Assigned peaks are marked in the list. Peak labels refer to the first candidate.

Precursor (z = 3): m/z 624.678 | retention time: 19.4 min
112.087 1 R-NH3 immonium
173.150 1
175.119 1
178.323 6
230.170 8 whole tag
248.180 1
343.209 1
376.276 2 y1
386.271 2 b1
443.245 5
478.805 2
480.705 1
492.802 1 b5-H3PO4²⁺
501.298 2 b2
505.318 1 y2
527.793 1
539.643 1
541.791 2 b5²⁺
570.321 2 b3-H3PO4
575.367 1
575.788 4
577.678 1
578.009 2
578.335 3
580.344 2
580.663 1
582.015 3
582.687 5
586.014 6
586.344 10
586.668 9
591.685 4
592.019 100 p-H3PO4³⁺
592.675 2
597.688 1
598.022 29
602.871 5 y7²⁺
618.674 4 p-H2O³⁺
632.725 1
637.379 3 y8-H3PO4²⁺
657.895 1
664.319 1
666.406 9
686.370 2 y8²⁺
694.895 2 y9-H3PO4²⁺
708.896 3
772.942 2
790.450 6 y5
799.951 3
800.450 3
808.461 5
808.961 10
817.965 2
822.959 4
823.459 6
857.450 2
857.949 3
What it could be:
1. [TMT6plex]-RDS[Phospho]GK[TMT6plex]PSTEK[TMT6plex] (prob. 99%)
Molecular formula: C68[13C]12H138N18[15N]3O27P; Theoretical neutral mass: 1871.0122 Da; Explained intensity: 47%; Backbone bonds with an ion: 6 of 9; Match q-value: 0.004; Organism: Mus musculus; Residues the ladder does not order: G4-K5, P6-T8

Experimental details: This one is from Mus musculus. Sample details: strain: C57BL/6J; material: quadriceps muscle; extract: TiO2 phosphopeptide enrichment (acetyl-lysine flow-through); sex: female; mixed groups: young, aged, aged + Corylin, pooled reference. The sample was digested using trypsin. Spectra from Orbitrap Fusion Lumos.